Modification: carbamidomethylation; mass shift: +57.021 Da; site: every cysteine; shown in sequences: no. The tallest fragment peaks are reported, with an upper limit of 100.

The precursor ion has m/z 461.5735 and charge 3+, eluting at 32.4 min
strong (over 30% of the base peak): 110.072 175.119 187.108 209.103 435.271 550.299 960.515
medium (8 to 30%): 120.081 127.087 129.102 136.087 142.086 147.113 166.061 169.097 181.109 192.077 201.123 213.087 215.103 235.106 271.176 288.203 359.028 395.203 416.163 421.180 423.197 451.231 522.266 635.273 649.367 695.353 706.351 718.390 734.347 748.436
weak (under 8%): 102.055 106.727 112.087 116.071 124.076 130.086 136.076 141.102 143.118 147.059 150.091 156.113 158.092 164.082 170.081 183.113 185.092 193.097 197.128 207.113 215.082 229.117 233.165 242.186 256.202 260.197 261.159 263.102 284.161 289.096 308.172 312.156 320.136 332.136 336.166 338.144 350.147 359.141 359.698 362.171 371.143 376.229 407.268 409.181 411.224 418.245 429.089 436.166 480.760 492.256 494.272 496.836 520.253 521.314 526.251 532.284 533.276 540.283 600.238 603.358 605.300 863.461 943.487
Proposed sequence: DVAHPDVVDFIR
Reliability: 99%
Modified residues: none
Theoretical neutral mass: 1381.6990 Da
Matched intensity: 67%
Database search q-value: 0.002
Measured neutral mass: 1381.699 Da
Order not fixed by the main ion series: D1-V2, A3-H4
Assigned peaks:
mz,ion
110.07,immonium H
112.09,immonium R-NH3
120.08,immonium F
158.09,y1-NH3
175.12,y1
181.11,int. AH-CO
185.09,int. PD-CO
187.11,a2
209.10,int. AH
213.09,int. PD
215.10,b2
233.17,int. FI-CO
235.11,int. DF-CO
261.16,int. FI
263.10,int. DF
271.18,y2-NH3
288.20,y2
308.17,int. VAH
312.16,int. PDV
350.15,int. HPD
362.17,int. VDF
395.20,a4
411.22,int. PDVV
418.25,y3-NH3
421.18,int. AHPD
423.20,b4
435.27,y3
480.76,y8^2
492.26,a5
520.25,b5
526.25,int. PDVVD
532.28,y4-H2O
533.28,y4-NH3
540.28,y9-H2O^2
550.30,y4
635.27,b6
649.37,y5
706.35,a7
734.35,b7
748.44,y6
863.46,y7
943.49,y8-NH3
960.52,y8

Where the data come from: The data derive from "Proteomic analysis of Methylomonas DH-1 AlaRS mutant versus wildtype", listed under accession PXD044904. Taxon: Methylomonas sp. Cell lysate proteins (100 µg) in TEAB reduced with DTT, alkylated with IAA, trypsin-digested, desalted on Oasis HLB; nanoLC on PepMap C18 50 cm, 130 min gradient; Q Exactive Plus positive mode, data-dependent top 12. Sample details: strain: DH-1; material: cells; medium: nitrate mineral salts medium with 20% methane. Protein cleavage by trypsin. Acquired on Q Exactive Plus with HCD.